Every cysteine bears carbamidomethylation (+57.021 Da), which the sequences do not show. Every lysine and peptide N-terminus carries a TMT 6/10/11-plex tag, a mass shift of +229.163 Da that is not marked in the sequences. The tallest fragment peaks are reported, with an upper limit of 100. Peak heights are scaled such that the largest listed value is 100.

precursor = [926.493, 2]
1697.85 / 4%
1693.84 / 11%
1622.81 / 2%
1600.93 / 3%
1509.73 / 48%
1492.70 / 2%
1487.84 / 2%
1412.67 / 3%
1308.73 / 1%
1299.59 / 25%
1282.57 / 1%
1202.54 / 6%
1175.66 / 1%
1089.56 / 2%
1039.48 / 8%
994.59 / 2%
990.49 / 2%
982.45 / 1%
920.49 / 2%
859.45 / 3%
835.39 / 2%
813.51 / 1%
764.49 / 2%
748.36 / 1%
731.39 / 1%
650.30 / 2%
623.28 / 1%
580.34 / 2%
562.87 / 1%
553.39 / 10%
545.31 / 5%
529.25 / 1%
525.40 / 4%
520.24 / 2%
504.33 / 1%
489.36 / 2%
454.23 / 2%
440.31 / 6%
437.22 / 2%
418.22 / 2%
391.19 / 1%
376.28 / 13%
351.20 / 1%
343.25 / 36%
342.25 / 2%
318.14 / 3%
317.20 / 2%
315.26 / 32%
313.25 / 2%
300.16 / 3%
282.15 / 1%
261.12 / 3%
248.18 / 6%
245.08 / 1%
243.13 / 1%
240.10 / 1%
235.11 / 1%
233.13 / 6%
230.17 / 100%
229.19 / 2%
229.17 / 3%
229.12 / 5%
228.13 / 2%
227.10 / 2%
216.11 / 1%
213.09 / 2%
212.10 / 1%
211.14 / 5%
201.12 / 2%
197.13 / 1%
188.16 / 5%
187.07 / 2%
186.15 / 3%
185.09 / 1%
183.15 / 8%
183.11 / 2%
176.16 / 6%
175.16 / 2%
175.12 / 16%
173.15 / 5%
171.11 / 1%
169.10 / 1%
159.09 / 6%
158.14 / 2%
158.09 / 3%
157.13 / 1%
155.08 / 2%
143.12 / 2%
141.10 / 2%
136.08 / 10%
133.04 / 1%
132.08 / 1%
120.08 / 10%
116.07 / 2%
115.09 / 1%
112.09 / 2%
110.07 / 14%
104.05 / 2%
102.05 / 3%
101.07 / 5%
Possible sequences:
- LPLPYGFSAMQGWR, secure
Monoisotopic mass: 1850.9705 Da; Protein match: Protein phosphatase 1G (PPM1G, O15355); Protein positions: 23-36; Measured neutral mass: 1850.971 Da
Peak identities: y1 175.12, y3 418.22, y6 748.36, y7 835.39, y8 982.45, y9 1039.48, y10 1202.54, y11 1299.59, y11^2 650.30, y12 1412.67, y13 1509.73, b1 343.25, b2 440.31, b3 553.39, b5 813.51, b9 1175.66, y1-NH3 158.09, y4-NH3 529.25, y11-NH3 1282.57, y13-NH3 1492.70, a1 315.26, a3 525.40, int(PL-CO) 183.15, int(PL) 211.14, int(PY-CO) 233.13, int(FS) 235.11, int(PY) 261.12, int(PYG) 318.14, int(PYGFSA) 623.28, imm(Q) 101.07, imm(M) 104.05, imm(R-NH3) 112.09, imm(F) 120.08, imm(Y) 136.08, imm(W) 159.09, intact tag 230.17

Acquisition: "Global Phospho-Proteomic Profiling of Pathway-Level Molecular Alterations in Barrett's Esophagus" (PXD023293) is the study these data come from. Species sampled: Homo sapiens. Sample conditions: material: esophageal biopsy; multiplexed: Barrett's esophagus, paired adjacent normal and non-Barrett's control biopsies. For digestion, trypsin was used. The instrument was Q Exactive HF-X. Fragments with a clear isotope pattern were recalculated as singly charged ions.